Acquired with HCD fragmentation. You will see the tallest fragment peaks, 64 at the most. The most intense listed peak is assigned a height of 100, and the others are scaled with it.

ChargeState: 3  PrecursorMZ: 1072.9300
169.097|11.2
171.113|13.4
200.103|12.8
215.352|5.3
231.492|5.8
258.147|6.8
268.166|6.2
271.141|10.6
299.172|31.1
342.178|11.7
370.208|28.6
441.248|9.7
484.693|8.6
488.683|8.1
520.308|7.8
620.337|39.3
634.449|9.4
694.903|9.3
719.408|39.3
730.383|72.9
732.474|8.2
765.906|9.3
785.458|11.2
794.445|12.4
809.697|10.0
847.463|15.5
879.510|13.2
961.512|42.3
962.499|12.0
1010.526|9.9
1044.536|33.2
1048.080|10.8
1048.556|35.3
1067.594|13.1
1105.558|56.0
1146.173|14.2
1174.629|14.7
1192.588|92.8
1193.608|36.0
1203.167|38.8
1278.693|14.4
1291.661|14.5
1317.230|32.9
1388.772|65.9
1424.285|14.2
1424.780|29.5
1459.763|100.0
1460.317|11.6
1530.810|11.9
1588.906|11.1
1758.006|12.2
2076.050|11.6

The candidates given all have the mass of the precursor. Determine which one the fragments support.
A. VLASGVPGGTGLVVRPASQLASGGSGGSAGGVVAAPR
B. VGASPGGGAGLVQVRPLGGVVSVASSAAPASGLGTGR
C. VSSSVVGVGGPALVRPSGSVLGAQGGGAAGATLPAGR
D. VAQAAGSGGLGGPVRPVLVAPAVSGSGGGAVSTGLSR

Candidate D, VAQAAGSGGLGGPVRPVLVAPAVSGSGGGAVSTGLSR. The b and y ion matches total 0 for A, 2 for B, 2 for C and 24 for D.

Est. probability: 99%
Labelled peaks: {"y17": 1459.76, "y14": 1192.59, "y17^2+": 730.38, "y32^2+": 1388.77, "y13": 1105.56, "y11": 961.51, "y7": 719.41, "y6": 620.34, "y27^2+": 1203.17, "y12": 1048.56, "b3": 299.17, "y33^2+ M+1": 1424.78, "b4": 370.21, "y9": 847.46, "y15": 1291.66, "b15": 1278.69, "y33^2+": 1424.29, "b2": 171.11, "b20^2+": 879.51, "int AQ": 200.10, "b18^2+": 794.45, "b20": 1758.01, "y18": 1530.81, "int AQAA": 342.18, "int AP": 169.10, "b18-18^2+": 785.46, "y23^2+": 1048.08, "int AQA": 271.14, "b5": 441.25, "y18^2+": 765.91, "y5-18^2+": 258.15, "int VAP": 268.17}